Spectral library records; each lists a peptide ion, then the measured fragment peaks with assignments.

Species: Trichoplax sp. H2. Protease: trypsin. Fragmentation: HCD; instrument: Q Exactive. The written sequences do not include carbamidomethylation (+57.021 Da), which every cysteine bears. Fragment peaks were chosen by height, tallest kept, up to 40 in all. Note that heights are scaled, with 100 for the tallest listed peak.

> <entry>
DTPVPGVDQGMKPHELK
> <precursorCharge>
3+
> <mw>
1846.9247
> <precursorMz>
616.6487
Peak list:
(169.133,100) internal PV-CO
(718.371,81) y13^2
(144.065,34)
(197.128,31) internal PV
(189.087,30) a2
(369.175,25) internal PGVD
(86.097,23) imm(L/I)
(129.102,20) y1-H2O
(155.081,19) internal PG
(479.250,16)
(260.196,15) y2
(296.123,15) b3-H2O
(217.081,14) b2
(120.081,13)
(147.113,12) y1
(709.364,11) y13-H2O^2
(623.348,11) y5
(254.149,10) internal VPG
(126.055,8)
(110.071,8) imm(H)
(813.377,7)
(939.495,7)
(645.312,7)
(314.133,6) b3
(173.128,6)
(171.076,6)
(101.071,4) imm(Q)
(96.760,4)
(214.154,4)
(371.227,4) y3-H2O
(136.075,4)
(96.754,4)
(102.055,3) imm(E)
(235.118,3) internal PH
(215.138,3)
(1067.566,3) y9
(201.123,3)
(129.066,3)
(669.842,3) y12^2
(323.171,3)
Match confidence: 99%